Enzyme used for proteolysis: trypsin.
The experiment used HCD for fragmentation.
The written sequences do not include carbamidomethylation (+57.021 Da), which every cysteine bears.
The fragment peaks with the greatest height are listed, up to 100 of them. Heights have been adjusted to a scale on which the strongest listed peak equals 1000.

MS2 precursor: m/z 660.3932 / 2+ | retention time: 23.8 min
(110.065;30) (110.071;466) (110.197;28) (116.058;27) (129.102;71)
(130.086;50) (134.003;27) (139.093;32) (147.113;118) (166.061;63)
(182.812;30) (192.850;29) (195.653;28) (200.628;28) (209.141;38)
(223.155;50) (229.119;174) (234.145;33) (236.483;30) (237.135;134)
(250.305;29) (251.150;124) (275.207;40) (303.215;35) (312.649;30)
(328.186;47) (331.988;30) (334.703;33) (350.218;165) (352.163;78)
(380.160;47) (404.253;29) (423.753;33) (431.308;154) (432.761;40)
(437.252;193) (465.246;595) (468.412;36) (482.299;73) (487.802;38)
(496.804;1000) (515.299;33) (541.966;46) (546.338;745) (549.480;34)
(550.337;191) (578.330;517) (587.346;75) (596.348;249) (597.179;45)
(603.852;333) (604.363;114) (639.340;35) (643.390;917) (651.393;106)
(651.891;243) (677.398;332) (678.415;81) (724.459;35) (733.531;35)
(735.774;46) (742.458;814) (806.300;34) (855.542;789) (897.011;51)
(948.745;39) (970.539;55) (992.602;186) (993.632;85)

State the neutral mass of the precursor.
Evaluating 2 × (m/z − 1.00728) gives 1318.772 Da.

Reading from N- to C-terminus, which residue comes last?
That is lysine (K).

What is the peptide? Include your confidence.
IDVHLVPDRKK
Est. probability: 0.99

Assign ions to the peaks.
110.071 imm H, 129.102 y1-H2O+, 130.086 y1-NH3+, 147.113 y1+, 209.141 VH-CO internal, 223.155 HL-CO internal, 229.119 b2+, 237.135 VH internal, 251.150 HL internal, 275.207 y2+, 328.186 b3+, 350.218 VHL internal, 352.163 DVH internal, 431.308 y3+, 437.252 a4+, 465.246 b4+, 487.802 y8-H2O++, 496.804 y8++, 546.338 y4+, 550.337 a5+, 578.330 b5+, 587.346 b10++, 603.852 y10++, 643.390 y5+, 651.393 prec-H2O++, 677.398 b6+, 742.458 y6+, 855.542 y7+, 992.602 y8+

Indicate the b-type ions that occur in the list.
b2, b3, b4, b5, b6 and b10.

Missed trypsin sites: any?
The peptide has 2, after R9 and K10.

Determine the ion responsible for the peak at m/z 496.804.
Ion y8++ is the peak at m/z 496.804: the last 8 residues (HLVPDRKK), charge 2+.

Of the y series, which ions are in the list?
y1, y2, y3, y4, y5, y6, y7, y8 and y10.